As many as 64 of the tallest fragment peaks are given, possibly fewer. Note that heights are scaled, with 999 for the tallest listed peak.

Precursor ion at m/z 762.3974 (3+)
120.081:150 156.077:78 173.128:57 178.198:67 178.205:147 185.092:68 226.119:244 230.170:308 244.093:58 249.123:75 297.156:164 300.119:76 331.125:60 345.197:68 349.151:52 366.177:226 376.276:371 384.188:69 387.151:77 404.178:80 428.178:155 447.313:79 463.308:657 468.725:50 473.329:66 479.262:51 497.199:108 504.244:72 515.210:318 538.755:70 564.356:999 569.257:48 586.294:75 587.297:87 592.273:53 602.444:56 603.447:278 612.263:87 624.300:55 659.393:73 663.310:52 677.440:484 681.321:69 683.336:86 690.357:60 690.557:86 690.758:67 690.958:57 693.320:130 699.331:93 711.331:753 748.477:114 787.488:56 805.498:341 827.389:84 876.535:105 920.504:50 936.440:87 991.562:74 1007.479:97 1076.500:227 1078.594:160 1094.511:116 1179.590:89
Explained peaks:
* 376.276 = y1+ +K[TMT6plex]
* 463.308 = y2+ +S
* 564.356 = y3+ +T
* 677.440 = y4+ +L
* 748.477 = y5+ +A
* 805.498 = y6+ +G
* 876.535 = y7+ +A
* 991.562 = y8+ +D
* 1078.594 = y9+ +S
* 185.092 = b2+ +SP
* 387.151 = b4+ +SD
* 515.210 = b5+ +Q
* 612.263 = b6+ +P
* 711.331 = b7+ +V
* 936.440 = b9+ +PQ
* 1007.479 = b10+ +A
* 1094.511 = b11+ +S
* 787.488 = y6-H2O+
* 497.199 = b5-H2O+
* 693.320 = b7-H2O+
* 1076.500 = b11-H2O+
* 683.336 = a7+
* 226.119 = QP internal
* 244.093 = DQ internal
* 297.156 = PQA internal
* 300.119 = PSD internal
* 331.125 = SDQ internal
* 384.188 = PQAS internal
* 428.178 = PSDQ internal
* 624.300 = PSDQPV internal
* 230.170 = intact tag
ID: SPSDQPVPQASISDAGALTSK[TMT6plex]
Reliability: 0.99
Modified residues: a TMT 6/10/11-plex tag on K21 | Chemical formula: C94[13C]4H162N25[15N]O36 | Theoretical neutral mass: 2284.1750 Da | Cleavages seen: 17 of 20 | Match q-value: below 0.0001 | From protein: Molybdenum cofactor sulfurase (Mocos, Q14CH1) | Species: Mus musculus | Observed mass: 2284.170 Da

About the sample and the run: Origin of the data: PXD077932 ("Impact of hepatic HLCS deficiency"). In terms of species, the sample is from Mus musculus. Conditions of this sample: run type: fraction series; material: liver; genotype: Hlcs floxed; time: 24 h fasted; tmt mix: eGFP-injected control and iCre-injected Hlcs liver knockout; fraction: 21. The enzyme used for digestion was trypsin. Instrument and fragmentation method: Orbitrap Fusion Lumos, HCD.